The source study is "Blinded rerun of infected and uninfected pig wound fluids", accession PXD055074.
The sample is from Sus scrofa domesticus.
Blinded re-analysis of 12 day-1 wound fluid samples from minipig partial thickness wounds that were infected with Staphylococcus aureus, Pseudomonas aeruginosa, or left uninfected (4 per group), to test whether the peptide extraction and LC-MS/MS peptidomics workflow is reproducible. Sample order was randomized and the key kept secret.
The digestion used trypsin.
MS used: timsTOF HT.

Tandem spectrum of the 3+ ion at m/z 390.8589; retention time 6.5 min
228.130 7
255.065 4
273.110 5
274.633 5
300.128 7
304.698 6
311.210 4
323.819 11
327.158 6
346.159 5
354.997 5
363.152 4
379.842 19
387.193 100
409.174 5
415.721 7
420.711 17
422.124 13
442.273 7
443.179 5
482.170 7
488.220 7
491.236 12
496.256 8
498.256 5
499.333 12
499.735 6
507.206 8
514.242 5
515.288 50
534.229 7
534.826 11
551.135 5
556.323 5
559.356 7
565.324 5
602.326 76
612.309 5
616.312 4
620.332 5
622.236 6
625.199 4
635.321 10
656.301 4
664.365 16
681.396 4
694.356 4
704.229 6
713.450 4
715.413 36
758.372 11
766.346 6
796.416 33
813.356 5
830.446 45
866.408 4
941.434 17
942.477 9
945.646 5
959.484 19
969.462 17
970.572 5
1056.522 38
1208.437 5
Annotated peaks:
387.193,y3 +PDR
515.288,y4 +K
602.326,y5 +S
715.413,y6 +L
830.446,y7 +D
415.721,y7++
959.484,y8 +E
1056.522,y9 +P
656.301,b6
Rank 1: NPEDLSKPDR (prob. 0.99)
Elemental formula: C48H79N15O19; Calculated mass: 1169.5677 Da; Precursor mass error: -10.9 ppm; Bonds covered: 7 of 9; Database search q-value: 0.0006; Observed mass: 1169.555 Da; Cleavage: one end was not made by the enzyme; Order not fixed by the main ion series: P8-R10